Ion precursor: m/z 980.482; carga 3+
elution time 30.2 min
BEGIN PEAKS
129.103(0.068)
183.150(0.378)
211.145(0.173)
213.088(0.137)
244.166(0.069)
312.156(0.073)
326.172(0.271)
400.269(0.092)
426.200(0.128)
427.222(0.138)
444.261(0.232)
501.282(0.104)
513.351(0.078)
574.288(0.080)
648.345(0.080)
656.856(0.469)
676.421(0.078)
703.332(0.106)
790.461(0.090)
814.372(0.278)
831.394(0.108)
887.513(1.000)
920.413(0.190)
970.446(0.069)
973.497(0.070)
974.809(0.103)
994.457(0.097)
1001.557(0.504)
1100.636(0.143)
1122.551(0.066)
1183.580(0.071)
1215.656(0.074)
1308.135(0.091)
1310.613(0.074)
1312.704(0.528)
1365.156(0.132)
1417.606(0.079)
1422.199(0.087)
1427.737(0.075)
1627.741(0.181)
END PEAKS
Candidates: {"PLDTFEQYKGMTTDPDVNPNYIRPK": "almost certain"}
Elemental formula: C131H199N33O42S | Explained intensity: 95% | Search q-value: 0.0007
Assignments:
887.513,y(7)
1312.704,y(11)
1001.557,y(8)
656.856,y(11)^2
183.150,a(2)
814.372,b(14)^2
326.172,b(3)
444.261,y(7)^2
920.413,b(16)^2
1627.741,b(14)
211.145,b(2)
1100.636,y(9)
427.222,b(4)
213.088,int. DP
1365.156,y(23)^2
426.200,int. PDVN
831.394,b(7)
703.332,b(6)
501.282,y(8)^2
974.809,precursor-17^3
994.457,b(8)
400.269,y(3)
790.461,y(6)
574.288,b(5)
648.345,y(11)-17^2
513.351,y(4)
676.421,y(5)
1427.737,y(12)
1310.613,b(11)
1215.656,y(10)
312.156,int. PDV
1183.580,y(20)^2
973.497,y(17)^2
244.166,y(2)
129.103,y(1)-18
1122.551,b(9)

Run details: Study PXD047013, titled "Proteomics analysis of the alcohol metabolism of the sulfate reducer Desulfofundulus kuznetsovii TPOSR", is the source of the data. Sampled organism(s): Desulfofundulus sp. TPOSR. Conditions of this sample: strain: TPOSR (DSM 110707); genome: GCF_011393055.1; material: cells; treatment: lactate (20 mM) as electron donor; time: mid-exponential phase. Proteins were digested with trypsin. Spectra were recorded on Orbitrap Exploris 480 using HCD fragmentation.